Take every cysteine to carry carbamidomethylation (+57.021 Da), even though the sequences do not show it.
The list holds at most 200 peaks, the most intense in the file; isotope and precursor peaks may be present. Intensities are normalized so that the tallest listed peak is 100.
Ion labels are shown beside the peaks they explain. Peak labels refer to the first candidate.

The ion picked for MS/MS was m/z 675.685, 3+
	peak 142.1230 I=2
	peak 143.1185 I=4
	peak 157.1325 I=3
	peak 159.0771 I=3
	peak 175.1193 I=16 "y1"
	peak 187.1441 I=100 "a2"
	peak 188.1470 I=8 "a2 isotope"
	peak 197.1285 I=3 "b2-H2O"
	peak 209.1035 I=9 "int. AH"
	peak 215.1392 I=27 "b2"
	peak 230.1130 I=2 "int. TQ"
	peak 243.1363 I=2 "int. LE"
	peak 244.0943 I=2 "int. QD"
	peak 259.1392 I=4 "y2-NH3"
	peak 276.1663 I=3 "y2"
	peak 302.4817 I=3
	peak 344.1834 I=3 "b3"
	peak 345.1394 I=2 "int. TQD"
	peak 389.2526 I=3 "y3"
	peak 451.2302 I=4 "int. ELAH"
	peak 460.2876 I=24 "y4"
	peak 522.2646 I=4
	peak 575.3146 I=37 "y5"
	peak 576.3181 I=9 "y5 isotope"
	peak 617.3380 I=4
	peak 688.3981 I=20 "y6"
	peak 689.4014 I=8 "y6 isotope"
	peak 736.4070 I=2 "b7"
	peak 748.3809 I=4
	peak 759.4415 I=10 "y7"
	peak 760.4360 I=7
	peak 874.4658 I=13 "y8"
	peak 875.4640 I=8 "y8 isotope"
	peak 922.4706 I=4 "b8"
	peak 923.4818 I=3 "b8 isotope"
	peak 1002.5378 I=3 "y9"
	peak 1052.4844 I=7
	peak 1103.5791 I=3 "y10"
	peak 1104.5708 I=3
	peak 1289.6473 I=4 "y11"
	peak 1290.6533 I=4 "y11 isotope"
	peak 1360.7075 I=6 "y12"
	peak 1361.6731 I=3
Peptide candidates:
  TLELAHAWTQDAIDALTR (0.99)
Molecular formula: C89H141N25O29 | Calculated mass: 2024.0327 Da | Explained intensity: 88% | Cleavages seen: 14 of 17 | Observed mass: 2024.033 Da

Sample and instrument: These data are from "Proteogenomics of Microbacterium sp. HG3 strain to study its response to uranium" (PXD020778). Biological source: Microbacterium sp. Sample details: strain: HG3. Proteins were proteolysed with trypsin. Instrument: Q Exactive HF.